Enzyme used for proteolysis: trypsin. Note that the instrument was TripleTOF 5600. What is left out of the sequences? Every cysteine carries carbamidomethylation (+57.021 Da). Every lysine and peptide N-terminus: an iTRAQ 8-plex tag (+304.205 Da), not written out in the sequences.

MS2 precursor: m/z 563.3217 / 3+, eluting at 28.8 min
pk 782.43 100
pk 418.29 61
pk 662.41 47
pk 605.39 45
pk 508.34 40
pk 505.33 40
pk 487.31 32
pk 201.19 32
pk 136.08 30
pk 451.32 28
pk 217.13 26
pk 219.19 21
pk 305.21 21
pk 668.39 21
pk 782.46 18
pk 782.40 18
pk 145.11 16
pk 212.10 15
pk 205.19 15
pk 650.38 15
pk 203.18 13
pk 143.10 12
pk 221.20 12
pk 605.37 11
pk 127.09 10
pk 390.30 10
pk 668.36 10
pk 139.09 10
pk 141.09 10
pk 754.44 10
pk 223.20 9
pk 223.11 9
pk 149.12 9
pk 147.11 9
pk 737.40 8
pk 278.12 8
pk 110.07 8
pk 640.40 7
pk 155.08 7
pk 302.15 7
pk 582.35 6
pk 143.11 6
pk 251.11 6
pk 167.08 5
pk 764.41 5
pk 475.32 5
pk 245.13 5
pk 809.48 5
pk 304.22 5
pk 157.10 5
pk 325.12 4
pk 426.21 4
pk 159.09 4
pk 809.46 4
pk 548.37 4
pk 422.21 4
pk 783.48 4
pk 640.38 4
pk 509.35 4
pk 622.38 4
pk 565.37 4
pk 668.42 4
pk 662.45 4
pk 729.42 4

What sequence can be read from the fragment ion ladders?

For the precursor at m/z 563.3217 in charge state 3+, the neutral mass is 1686.943 Da.

Series: y; read from: C-terminus; start: water plus a proton (19.018):
y1 451.32: +432.30 = K(+304.21)
y2 508.34: +57.02 = G
y3 605.39: +97.05 = P
y4 662.41: +57.02 = G
y5 809.48: +147.07 = F
Last y -> MH+ (whole peptide): 878.47 = unidentified residues

Beginning at a proton (1.007), read the b ions from the N-terminus:
b1 418.29: +417.28 = L/I with the terminal +304.21
b2 505.33: +87.04 = S
b3 668.39: +163.06 = Y
b4 782.43: +114.04 = N

From b 782.43, y 809.48 and the neutral mass: 97.05 = P

Peptide: ISYNPFGPGK | calculated mass: 1686.955 Da. Note that the steps do not separate L from I.

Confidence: 0.99
Peak assignments:
y(1) 451.32
y(2) 508.34
y(3) 605.39
y(4) 662.41
y(5) 809.48
b(1) 418.29
b(2) 505.33
b(3) 668.39
b(4) 782.43
b(2)-H2O 487.31
b(3)-H2O 650.38
b(4)-H2O 764.41
a(1) 390.30
a(3) 640.40
a(4) 754.44
int(GP) 155.08
int(PF-CO) 217.13
int(PF) 245.13
Y immonium 136.08
intact tag 305.21